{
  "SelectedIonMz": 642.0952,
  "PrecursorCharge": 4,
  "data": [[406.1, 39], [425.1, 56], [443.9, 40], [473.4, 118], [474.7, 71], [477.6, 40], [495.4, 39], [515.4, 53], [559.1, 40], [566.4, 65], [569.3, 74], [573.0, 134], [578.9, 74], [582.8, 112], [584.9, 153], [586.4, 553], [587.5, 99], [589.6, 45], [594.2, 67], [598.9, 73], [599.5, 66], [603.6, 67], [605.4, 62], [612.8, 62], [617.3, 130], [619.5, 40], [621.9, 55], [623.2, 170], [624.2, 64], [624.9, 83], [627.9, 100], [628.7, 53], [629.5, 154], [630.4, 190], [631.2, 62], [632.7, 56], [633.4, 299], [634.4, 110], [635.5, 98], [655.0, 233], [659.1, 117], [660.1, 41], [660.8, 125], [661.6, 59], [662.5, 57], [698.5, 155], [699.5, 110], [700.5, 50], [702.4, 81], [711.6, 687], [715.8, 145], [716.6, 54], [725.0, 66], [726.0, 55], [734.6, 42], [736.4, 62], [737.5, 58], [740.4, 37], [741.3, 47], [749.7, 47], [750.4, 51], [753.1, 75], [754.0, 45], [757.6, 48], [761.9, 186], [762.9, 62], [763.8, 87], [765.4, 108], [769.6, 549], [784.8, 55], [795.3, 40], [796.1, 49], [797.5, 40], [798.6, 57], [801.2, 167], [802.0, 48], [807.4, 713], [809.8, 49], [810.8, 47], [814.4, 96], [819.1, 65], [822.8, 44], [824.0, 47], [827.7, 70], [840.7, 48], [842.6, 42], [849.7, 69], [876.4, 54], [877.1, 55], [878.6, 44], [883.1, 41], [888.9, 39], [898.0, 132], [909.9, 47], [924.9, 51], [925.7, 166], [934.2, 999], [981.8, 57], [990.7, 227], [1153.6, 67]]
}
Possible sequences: {"RLGIESETGEHVLTNDDILNVIK": "high, 99%"}
PTMs: none
Molecular formula: C110H185N31O39
Calculated mass: 2564.3446 Da
Error: +2.8 ppm
Share of listed intensity explained: 48%
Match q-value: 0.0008
Neutral mass: 2564.352 Da
Residues the ladder does not order: R1-V12, N15-D16, N20-V21
Assignments: y(4) at 473.4, y(10)^2 at 573.0, b(16)^3 at 584.9, y(5) at 586.4, y(5) isotope at 587.5, b(17)^3 at 623.2, y(11)^2 at 629.5, b(12)^2 at 655.0, b(19)^3 at 698.5, b(13)-H2O^2 at 702.4, b(13)^2 at 711.6, b(14)^2 at 761.9, b(21)^3 at 769.6, b(22)^3 at 807.4, y(7) at 814.4, b(17)^2 at 934.2, b(18)^2 at 990.7

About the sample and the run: Organisms in this study: Bathymodiolus thermophilus and Bathymodiolus azoricus. The sample: material: gill tissue. The sample was digested using trypsin. Fragments were measured at unit resolution, so match them within 0.5 m/z.